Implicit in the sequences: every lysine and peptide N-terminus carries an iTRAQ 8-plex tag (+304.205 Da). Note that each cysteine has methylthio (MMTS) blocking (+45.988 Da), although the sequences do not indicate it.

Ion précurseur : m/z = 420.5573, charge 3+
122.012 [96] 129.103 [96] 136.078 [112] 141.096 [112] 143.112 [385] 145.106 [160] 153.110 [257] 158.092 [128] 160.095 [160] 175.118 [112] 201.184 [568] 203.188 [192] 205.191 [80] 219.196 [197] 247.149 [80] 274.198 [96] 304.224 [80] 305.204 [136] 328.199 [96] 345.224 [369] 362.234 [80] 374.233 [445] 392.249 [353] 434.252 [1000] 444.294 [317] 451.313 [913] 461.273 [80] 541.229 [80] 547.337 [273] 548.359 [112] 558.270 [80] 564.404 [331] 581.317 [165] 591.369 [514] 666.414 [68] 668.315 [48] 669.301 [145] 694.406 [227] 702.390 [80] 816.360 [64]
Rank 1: SCQFVAVR, probability 0.98
Chemical formula: C47[13C]7H90N15[15N]O14S2; Theoretical neutral mass: 1258.6469 Da; Matched intensity: 24%; Cleavages seen: 5 of 7; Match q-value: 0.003; Protein: Bifunctional glutamate/proline--tRNA ligase (EPRS1, P07814); Protein's organism: Homo sapiens; Neutral mass: 1258.650 Da; Residues whose order the peaks leave open: C2-Q3, A6-V7
Peak labels:
122.012 [96][none] 129.103 [96][none] 136.078 [112][none] 141.096 [112][none] 143.112 [385][none] 145.106 [160][none] 153.110 [257][none] 158.092 [128][y1-17] 160.095 [160][none] 175.118 [112][y1] 201.184 [568][none] 203.188 [192][none] 205.191 [80][none] 219.196 [197][none] 247.149 [80][none] 274.198 [96][none] 304.224 [80][none] 305.204 [136][none] 328.199 [96][y3-17] 345.224 [369][y3] 362.234 [80][none] 374.233 [445][none] 392.249 [353][b1] 434.252 [1000][none] 444.294 [317][y4] 451.313 [913][none] 461.273 [80][none] 541.229 [80][none] 547.337 [273][none] 548.359 [112][none] 558.270 [80][none] 564.404 [331][none] 581.317 [165][none] 591.369 [514][y5] 666.414 [68][none] 668.315 [48][none] 669.301 [145][b3] 694.406 [227][none] 702.390 [80][y6-17] 816.360 [64][b4]

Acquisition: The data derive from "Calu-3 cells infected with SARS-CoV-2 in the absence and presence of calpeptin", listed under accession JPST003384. Organism(s): Homo sapiens. Sample conditions: strain: Calu-3; material: cells. Proteins were proteolysed with trypsin. Data acquired on TripleTOF 5600.